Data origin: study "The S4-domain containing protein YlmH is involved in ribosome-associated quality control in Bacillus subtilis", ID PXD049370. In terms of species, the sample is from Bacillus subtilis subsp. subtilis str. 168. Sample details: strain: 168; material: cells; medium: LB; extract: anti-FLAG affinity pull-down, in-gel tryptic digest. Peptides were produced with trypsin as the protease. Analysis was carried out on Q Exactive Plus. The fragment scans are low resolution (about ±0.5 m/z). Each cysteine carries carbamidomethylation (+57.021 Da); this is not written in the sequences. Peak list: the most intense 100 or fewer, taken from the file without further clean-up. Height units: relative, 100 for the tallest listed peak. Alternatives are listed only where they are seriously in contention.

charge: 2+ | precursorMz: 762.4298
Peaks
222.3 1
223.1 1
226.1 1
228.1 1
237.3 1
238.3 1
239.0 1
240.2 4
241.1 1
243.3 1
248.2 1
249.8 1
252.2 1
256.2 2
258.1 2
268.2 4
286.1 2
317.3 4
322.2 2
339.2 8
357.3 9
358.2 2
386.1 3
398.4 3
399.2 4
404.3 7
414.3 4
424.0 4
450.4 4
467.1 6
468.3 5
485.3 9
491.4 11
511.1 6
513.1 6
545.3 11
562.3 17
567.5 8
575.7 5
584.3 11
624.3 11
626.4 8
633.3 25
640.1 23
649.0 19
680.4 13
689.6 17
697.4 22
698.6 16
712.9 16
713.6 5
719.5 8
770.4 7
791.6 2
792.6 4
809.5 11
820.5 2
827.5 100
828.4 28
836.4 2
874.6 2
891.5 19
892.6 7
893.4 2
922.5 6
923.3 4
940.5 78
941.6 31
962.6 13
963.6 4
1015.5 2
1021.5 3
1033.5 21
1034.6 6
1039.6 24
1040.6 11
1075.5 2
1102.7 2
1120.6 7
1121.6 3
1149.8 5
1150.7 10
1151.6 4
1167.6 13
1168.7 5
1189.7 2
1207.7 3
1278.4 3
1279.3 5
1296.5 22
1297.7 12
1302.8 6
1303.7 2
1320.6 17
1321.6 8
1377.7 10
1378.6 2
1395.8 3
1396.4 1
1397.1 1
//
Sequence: VKEQVIGHAASSLGK [99%]
Elemental formula: C66H114N20O21
Precursor mass error: -1.1 ppm
Share of listed intensity explained: 76%
Backbone bonds with an ion: 14 of 14
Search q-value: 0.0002
From protein: Putative endonuclease MutS2 (mutSB, P94545)
Taxon: Bacillus subtilis
Precursor neutral mass: 1522.845 Da
Stretches of unproven order: none
Explained peaks: 228.1 -> b2, 339.2 -> b3-H2O, 357.3 -> b3, 358.2 -> b3 iso1, 404.3 -> y4, 414.3 -> y9++, 467.1 -> b4-H2O, 485.3 -> b4, 491.4 -> y5, 545.3 -> y6-NH3, 562.3 -> y6, 584.3 -> b5, 633.3 -> y7, 649.0 -> y13++, 680.4 -> b6-NH3, 689.6 -> b14++, 697.4 -> b6, 712.9 -> y14++, 770.4 -> y8, 827.5 -> y9, 828.4 -> y9 iso1, 891.5 -> b8, 892.6 -> b8 iso1, 922.5 -> y10-H2O, 923.3 -> y10-H2O iso1, 940.5 -> y10, 941.6 -> y10 iso1, 962.6 -> b9, 963.6 -> b9 iso1, 1015.5 -> b10-H2O, 1021.5 -> y11-H2O, 1033.5 -> b10, 1034.6 -> b10 iso1, 1039.6 -> y11, 1040.6 -> y11 iso1, 1102.7 -> b11-H2O, 1120.6 -> b11, 1121.6 -> b11 iso1, 1167.6 -> y12, 1168.7 -> y12 iso1, 1207.7 -> b12, 1296.5 -> y13, 1297.7 -> y13 iso1, 1320.6 -> b13, 1321.6 -> b13 iso1, 1377.7 -> b14, 1378.6 -> b14 iso1